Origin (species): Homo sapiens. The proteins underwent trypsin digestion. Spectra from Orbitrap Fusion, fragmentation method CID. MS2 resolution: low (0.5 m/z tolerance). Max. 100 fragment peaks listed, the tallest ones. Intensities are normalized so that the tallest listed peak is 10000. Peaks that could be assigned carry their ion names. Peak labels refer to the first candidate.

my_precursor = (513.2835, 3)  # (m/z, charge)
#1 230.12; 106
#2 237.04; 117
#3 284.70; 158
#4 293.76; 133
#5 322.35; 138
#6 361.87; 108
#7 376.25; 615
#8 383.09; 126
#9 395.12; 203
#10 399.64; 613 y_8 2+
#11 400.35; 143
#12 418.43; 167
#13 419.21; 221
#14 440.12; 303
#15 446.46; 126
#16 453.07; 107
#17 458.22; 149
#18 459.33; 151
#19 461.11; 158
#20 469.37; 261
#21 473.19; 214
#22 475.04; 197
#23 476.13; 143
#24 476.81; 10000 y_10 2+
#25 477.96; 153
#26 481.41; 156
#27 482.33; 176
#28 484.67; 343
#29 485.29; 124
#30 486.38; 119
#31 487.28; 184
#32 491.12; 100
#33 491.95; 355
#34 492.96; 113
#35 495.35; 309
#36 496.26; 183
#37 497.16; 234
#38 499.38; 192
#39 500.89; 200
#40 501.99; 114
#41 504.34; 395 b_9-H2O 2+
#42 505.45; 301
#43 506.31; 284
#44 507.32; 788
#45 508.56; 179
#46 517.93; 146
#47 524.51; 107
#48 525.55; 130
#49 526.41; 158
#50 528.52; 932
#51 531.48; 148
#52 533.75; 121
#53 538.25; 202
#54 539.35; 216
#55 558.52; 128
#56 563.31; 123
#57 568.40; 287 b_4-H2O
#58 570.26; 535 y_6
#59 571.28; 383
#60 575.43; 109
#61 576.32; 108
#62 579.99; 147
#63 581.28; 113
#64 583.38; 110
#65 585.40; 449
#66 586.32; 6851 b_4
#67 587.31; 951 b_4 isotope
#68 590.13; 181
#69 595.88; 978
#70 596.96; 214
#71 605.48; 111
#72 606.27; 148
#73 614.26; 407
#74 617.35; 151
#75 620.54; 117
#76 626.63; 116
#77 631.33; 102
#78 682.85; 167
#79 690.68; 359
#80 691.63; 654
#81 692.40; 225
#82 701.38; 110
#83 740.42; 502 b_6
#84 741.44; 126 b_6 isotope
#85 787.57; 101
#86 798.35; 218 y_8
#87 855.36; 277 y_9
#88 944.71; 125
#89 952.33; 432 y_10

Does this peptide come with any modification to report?
Yes (a TMT 6/10/11-plex tag on the N-terminus).

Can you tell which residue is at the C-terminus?
It is arginine (R).

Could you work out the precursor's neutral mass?
1536.829 Da = 3 × (m/z − 1.00728).

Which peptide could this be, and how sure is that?
(tmt)-GISVPGPMGPSGPR
Probability: 0.99

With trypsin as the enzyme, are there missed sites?
No missed cleavages.